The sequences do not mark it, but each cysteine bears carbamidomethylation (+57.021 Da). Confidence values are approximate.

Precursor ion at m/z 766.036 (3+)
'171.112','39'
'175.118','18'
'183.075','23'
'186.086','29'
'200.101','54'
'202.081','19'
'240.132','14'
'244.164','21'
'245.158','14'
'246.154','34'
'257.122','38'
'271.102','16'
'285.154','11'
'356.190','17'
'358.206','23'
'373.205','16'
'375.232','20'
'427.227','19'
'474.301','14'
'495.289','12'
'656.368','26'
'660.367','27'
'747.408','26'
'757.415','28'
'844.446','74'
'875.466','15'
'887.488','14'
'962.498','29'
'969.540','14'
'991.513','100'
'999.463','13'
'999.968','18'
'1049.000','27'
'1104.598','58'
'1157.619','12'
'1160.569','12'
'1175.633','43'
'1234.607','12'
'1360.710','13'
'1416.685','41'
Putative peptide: AQVDSLEHPSESEGGLSVLDAR [90%]; else SNSVSSQEGSVSNASQSWVSLR [5%]
Another sequence also explains some of the peaks.
Molecular formula: C95H154N28O38
Share of listed intensity explained: 25%
Bond coverage: 7 of 21
Taxon: Sparus aurata
Precursor neutral mass: 2295.086 Da
Explained peaks (top candidate): {"175.118": "y(1)", "246.154": "y(2)", "660.367": "y(6)", "887.488": "y(9)", "1416.685": "y(14)", "999.463": "y(19)^2", "1049.000": "y(20)^2", "200.101": "b(2)", "183.075": "b(2)-NH3", "999.968": "y(19)^2 M+1"}
Likely co-fragmented peptide: AVGQALFSTGLQNPK, charge 2, m/z 765.92; its peaks: b(2) 171.112, y(2) 244.164, b(4) 356.190, y(3) 358.206, b(5) 427.227, y(6) 656.368, y(7) 757.415, y(8) 844.446, y(9) 991.513, y(10) 1104.598, y(11) 1175.633, y(13) 1360.710

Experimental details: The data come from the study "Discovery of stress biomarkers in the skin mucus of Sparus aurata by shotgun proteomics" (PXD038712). organism=Sparus aurata. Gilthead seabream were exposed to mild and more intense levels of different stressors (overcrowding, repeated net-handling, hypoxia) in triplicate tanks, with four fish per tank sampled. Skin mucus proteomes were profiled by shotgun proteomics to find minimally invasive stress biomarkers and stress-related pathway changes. The digest was prepared with trypsin. MS/MS acquired on Q Exactive.